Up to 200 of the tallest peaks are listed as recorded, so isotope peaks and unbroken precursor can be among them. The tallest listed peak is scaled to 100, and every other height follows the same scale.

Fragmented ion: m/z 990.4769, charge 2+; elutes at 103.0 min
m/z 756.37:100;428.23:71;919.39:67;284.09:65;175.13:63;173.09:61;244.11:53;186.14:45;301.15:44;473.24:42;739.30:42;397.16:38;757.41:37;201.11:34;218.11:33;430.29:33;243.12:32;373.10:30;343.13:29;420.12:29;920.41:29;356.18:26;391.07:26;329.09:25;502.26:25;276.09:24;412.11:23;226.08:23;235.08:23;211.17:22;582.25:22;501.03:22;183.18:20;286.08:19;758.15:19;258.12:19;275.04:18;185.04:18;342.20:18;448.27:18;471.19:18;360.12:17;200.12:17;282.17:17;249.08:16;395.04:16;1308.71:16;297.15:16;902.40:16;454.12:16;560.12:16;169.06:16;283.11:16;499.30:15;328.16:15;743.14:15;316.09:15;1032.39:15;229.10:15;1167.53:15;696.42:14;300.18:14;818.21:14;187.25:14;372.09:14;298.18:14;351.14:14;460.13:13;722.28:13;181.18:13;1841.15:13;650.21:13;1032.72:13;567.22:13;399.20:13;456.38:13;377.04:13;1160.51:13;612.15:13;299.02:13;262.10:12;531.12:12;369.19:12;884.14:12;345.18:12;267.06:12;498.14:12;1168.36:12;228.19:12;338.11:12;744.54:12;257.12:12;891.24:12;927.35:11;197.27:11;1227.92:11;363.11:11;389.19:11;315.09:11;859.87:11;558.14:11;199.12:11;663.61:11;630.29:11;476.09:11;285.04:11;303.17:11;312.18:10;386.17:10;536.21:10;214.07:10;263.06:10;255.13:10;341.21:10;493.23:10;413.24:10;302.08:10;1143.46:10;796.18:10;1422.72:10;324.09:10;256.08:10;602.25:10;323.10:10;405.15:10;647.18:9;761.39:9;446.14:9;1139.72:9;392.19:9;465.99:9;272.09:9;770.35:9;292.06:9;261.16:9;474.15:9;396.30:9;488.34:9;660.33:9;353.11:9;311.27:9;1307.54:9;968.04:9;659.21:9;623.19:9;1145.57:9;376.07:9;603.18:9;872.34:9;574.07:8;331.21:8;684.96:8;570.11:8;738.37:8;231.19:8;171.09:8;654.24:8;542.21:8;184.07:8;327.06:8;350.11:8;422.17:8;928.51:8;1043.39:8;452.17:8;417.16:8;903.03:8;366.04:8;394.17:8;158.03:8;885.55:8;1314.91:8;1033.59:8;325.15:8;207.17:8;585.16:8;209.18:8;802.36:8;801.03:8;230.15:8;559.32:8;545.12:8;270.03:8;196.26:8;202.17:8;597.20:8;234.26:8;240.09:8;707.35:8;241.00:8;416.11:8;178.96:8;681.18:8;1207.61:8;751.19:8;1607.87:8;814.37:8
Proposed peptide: (carb)-EAEGQDFQLYPGELGKR
Match probability: 85%
Theoretical neutral mass: 1978.9385 Da | Matched intensity: 24% | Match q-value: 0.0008 | Protein's organism: Escherichia coli | Precursor neutral mass: 1978.939 Da | Order not shown by the fragments: D6-Q8, P11-G12
Ions assigned:
175.13 y_1
303.17 y_2
360.12 y_3
473.24 y_4
602.25 y_5
756.37 y_7
919.39 y_8
1032.72 y_9
1422.72 y_12
1607.87 y_14
173.09 b_1
244.11 b_2
373.10 b_3
430.29 b_4
558.14 b_5
158.03 y_1-NH3
342.20 y_3-H2O
738.37 y_7-H2O
226.08 b_2-H2O
412.11 b_4-H2O
802.36 b_7-H2O
1043.39 b_9-H2O
1207.61 b_10-NH3
345.18 a_3
474.15 y_4 isotope
757.41 y_7 isotope
920.41 y_8 isotope
1033.59 y_9 isotope

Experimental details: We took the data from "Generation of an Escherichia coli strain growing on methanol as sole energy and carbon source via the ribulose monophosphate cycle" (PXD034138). Taxon: Escherichia coli. Recorded for this sample: material: cells. The peptides result from digestion with trypsin. Source instrument: Orbitrap Fusion Lumos. Fragments were measured at unit resolution, so match them within 0.5 m/z.